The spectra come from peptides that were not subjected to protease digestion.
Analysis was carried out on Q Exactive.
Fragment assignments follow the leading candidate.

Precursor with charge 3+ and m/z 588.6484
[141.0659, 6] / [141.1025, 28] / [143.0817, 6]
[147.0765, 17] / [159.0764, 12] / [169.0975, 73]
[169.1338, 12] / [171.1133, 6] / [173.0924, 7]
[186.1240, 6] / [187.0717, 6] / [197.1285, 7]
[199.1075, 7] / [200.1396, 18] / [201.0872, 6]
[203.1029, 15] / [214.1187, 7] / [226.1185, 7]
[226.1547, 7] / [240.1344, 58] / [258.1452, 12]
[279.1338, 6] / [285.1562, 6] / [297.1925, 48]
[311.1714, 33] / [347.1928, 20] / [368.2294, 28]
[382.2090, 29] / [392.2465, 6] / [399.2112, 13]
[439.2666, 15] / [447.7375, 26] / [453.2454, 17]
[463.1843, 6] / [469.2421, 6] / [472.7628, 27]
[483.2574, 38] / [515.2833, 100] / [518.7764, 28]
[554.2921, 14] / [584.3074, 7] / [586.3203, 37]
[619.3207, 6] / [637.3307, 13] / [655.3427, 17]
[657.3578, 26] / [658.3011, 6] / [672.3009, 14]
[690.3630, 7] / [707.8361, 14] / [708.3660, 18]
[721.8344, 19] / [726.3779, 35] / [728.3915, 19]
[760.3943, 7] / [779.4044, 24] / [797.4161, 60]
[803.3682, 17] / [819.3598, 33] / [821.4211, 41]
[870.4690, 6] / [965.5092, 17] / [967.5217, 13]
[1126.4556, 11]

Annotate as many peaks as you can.
141.1025: a2
143.0817: internal AA
169.0975: b2
173.0924: internal AT
200.1396: internal AK
201.0872: y2-H2O
203.1029: internal TT
214.1187: internal AAA
240.1344: b3
258.1452: y5++
285.1562: internal AAAA
297.1925: internal PAK
311.1714: b4
347.1928: y3
368.2294: internal APAK
382.2090: b5
453.2454: b6
483.2574: internal PAAAAT
515.2833: y5
554.2921: b7
586.3203: y6
637.3307: b8-H2O
655.3427: b8
657.3578: y7
708.3660: b9-H2O
726.3779: b9
728.3915: y8
779.4044: b10-H2O
797.4161: b10
870.4690: y10
965.5092: b12
967.5217: y11

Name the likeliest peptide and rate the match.
APAAAATTAAPAAAAAPAKAE (prob. 85%); or PAAAAATTAAPAAAAAPAKAE (prob. 10%)

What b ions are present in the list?
b2, b3, b4, b5, b6, b7, b8, b9, b10 and b12.

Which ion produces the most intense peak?
The signal at m/z 515.2833 is annotated y5: the last 5 residues (PAKAE), charge 1+.